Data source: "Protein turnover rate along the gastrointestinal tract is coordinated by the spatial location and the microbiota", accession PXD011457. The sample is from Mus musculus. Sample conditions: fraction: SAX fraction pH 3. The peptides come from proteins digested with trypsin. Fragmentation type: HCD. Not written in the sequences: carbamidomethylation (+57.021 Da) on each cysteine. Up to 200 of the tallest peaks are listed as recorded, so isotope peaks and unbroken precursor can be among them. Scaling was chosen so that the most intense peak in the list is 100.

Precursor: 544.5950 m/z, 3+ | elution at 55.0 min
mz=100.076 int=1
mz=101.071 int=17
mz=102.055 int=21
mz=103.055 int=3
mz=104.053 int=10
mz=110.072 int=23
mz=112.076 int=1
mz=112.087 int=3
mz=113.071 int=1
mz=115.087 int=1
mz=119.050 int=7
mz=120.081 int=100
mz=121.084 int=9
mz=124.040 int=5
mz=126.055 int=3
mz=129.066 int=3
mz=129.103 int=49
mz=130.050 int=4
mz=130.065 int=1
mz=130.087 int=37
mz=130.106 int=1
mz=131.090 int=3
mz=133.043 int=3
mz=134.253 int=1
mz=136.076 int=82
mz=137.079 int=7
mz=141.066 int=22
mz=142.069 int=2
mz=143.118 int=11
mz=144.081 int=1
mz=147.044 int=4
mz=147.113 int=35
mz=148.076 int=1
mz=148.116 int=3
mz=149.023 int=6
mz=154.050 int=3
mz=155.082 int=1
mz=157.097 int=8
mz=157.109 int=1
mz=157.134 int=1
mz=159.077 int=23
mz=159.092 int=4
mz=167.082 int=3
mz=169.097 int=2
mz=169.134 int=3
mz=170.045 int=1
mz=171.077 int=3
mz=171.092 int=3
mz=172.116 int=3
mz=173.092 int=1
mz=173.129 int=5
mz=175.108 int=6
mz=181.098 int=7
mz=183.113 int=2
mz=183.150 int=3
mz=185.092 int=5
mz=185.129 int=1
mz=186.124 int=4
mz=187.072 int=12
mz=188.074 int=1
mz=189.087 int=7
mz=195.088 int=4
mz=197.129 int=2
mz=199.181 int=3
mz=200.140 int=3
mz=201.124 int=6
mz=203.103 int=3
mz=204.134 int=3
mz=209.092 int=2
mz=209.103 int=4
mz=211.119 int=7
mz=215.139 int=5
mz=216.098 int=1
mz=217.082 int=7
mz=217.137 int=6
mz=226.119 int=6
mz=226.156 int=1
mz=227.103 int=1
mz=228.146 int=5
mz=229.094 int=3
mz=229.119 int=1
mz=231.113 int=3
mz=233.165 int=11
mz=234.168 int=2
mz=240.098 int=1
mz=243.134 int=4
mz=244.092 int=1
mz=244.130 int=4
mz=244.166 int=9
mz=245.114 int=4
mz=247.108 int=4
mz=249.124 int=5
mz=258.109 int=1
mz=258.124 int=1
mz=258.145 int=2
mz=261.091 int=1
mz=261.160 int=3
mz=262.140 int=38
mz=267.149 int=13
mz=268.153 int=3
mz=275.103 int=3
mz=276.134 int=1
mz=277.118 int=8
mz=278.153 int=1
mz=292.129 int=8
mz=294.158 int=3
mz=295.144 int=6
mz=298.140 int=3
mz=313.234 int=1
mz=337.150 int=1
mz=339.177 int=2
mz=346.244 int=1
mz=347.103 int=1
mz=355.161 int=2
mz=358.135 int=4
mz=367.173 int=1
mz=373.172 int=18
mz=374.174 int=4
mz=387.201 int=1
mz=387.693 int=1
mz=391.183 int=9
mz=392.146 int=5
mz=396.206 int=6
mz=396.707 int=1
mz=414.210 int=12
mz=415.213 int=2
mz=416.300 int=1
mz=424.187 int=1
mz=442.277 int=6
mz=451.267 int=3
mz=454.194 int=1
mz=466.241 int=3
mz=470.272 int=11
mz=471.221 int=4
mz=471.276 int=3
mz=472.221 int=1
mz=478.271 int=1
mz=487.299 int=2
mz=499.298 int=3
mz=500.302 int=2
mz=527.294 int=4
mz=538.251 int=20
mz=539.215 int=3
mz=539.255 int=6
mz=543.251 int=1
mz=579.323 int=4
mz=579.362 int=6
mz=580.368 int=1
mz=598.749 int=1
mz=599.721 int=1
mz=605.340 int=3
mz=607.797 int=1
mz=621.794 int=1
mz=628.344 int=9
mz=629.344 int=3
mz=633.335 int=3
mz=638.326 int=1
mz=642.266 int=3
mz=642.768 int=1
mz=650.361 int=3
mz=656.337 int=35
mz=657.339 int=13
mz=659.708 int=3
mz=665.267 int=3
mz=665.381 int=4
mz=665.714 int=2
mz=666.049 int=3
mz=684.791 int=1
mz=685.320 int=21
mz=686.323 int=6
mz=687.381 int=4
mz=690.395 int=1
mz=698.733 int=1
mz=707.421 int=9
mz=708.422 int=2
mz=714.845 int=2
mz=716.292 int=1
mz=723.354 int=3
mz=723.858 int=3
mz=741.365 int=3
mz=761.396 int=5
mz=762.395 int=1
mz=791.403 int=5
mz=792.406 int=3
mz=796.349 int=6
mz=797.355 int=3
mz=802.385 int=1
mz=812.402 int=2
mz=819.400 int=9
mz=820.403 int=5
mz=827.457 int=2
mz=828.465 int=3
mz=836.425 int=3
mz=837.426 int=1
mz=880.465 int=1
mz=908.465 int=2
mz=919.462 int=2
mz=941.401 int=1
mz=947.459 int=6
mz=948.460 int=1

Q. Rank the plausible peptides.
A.
1. GEARIEYQFFEDK	secure, 99%

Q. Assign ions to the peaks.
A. imm(F) = 120.081, imm(Y) = 136.076, y1-H2O = 129.103, y2 = 262.140, y1-NH3 = 130.087, y1 = 147.113, b6 = 656.337, a2 = 159.077, imm(E) = 102.055, y5 = 685.320, y4 = 538.251, y3-H2O = 373.172, imm(Q) = 101.071, int FF-CO = 267.149, b6 isotope = 657.339, b4 = 414.210, b2 = 187.072, int EARI = 470.272, a6 = 628.344, y3 = 391.183, b7 = 819.400, imm(F) isotope = 121.084, int FE = 277.118, int YQ = 292.129, imm(Y) isotope = 137.079, y6-NH3 = 796.349, b8 = 947.459, int FF = 295.144, y5 isotope = 686.323, y4 isotope = 539.255, b7 isotope = 820.403, int IE-CO = 215.139, int FE-CO = 249.124, int FED = 392.146, a7 = 791.403, int AR = 228.146, y2-H2O = 244.130, y3-H2O isotope = 374.174, y2-NH3 = 245.114, b5 = 527.294, int IE = 243.134, a7 isotope = 792.406, a5 = 499.298, imm(R-NH3) = 112.087, y11++ = 723.354, y1-NH3 isotope = 131.090, y6-NH3 isotope = 797.355, y11++ isotope = 723.858, a6 isotope = 629.344, int FF-CO isotope = 268.153, y1 isotope = 148.116, int EARI isotope = 471.276, int FFED = 539.215, b4 isotope = 415.213, a8 = 919.462, y11-NH3++ = 714.845, a5 isotope = 500.302, int FFE = 424.187, b3 = 258.109, b8 isotope = 948.460, int QF = 276.134, b3-H2O = 240.098, b2 isotope = 188.074, b6-H2O = 638.326

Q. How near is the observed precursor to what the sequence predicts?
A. Theoretical m/z 544.5949; mass error +0.3 ppm.